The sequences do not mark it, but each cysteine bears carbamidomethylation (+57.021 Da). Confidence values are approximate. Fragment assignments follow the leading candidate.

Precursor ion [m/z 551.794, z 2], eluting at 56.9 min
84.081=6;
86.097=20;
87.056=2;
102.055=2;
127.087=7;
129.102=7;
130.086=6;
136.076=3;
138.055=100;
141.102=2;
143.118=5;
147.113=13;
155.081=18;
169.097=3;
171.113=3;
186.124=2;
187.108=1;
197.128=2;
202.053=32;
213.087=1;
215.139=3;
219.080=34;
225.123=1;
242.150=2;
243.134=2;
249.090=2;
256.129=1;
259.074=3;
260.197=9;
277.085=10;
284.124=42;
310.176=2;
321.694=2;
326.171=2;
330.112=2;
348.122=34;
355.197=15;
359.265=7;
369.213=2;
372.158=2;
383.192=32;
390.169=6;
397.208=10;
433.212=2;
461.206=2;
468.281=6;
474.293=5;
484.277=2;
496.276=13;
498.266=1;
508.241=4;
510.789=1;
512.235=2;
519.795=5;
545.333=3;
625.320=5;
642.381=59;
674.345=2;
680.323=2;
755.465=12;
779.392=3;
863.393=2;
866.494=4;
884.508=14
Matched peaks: imm K-NH3 at 84.081, imm L/I at 86.097, imm E at 102.055, y_1-H2O at 129.102, y_1-NH3 at 130.086, y_1 at 147.113, b_2-CH4SO at 155.081, b_2 at 219.080, y_2 at 260.197, b_3-CH4SO at 284.124, y_6 2+ at 321.694, b_3-H2O at 330.112, b_3 at 348.122, y_3 at 359.265, M[Oxidation]EL-H2O internal at 372.158, PADV internal at 383.192, M[Oxidation]EL internal at 390.169, b_4-CH4SO at 397.208, a_4 at 433.212, b_4 at 461.206, y_4 at 474.293, PADVI internal at 496.276, parent-CH4SO 2+ at 519.795, y_5 at 545.333, y_6 at 642.381, b_7-CH4SO at 680.323, y_7 at 755.465, b_8-CH4SO at 779.392, y_8-H2O at 866.494, y_8 at 884.508
Candidate: AM[Oxidation]ELPADVIK
Estimated confidence: 99%
Mods: oxidation on M2
Theoretical neutral mass: 1101.5740 Da
Explained intensity: 62%
Cleavages seen: 8 of 9
Stretches of unproven order: A1-M2

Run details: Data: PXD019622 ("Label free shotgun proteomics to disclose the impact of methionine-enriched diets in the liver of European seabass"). The sample was taken from Dicentrarchus labrax. The sample: material: liver; time: 85 days of feeding. The peptides result from digestion with trypsin. Data were collected on Q Exactive.